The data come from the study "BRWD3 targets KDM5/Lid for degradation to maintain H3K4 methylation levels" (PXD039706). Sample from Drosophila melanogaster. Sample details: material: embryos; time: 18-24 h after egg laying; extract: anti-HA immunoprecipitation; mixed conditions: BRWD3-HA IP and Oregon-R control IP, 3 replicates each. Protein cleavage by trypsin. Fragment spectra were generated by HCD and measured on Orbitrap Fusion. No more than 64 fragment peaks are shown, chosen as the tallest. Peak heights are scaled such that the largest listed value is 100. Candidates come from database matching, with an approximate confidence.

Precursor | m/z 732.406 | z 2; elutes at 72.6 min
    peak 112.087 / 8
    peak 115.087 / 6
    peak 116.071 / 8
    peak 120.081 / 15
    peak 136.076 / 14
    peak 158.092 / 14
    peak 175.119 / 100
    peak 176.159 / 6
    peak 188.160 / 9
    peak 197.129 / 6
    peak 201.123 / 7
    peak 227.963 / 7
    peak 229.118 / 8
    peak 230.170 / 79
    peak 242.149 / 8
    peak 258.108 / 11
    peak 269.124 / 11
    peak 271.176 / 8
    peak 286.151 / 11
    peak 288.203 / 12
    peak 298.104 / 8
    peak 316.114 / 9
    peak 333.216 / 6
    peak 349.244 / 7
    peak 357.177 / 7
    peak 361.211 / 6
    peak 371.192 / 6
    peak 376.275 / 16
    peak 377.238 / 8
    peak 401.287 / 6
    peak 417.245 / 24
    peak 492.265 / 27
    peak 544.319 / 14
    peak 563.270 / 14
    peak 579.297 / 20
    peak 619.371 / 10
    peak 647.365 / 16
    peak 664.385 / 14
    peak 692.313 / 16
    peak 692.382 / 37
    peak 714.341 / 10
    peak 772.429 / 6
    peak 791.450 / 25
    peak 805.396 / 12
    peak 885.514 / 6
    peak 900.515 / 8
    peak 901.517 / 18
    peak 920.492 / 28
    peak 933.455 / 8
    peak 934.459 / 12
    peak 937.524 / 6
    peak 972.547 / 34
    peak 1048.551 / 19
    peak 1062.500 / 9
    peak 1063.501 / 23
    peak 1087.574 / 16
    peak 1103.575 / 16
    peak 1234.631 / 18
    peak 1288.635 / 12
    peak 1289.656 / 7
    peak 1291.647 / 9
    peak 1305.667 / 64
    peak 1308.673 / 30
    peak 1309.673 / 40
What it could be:
#1 [+229.1629]-FDSIVEQIQR - 99%
Elemental formula: C62[13C]4H107N16[15N]O20 | Calculated monoisotopic mass: 1462.7983 Da | Intensity explained: 47% | Bond coverage: 8 of 9 | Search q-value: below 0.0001 | Taxon: Drosophila melanogaster | Stretches of unproven order: I8-Q9
Assignments: 112.087 [imm. R-NH3], 120.081 [imm. F], 158.092 [y1-NH3], 175.119 [y1], 230.170 [intact tag], 286.151 [y2-NH3], 349.244 [a1], 357.177 [int. VEQ], 371.192 [int. EQI], 377.238 [b1], 492.265 [b2], 544.319 [y4], 579.297 [b3], 664.385 [a4], 692.382 [b4], 772.429 [y6], 791.450 [b5], 885.514 [y7], 920.492 [b6], 972.547 [y8], 1048.551 [b7], 1087.574 [y9]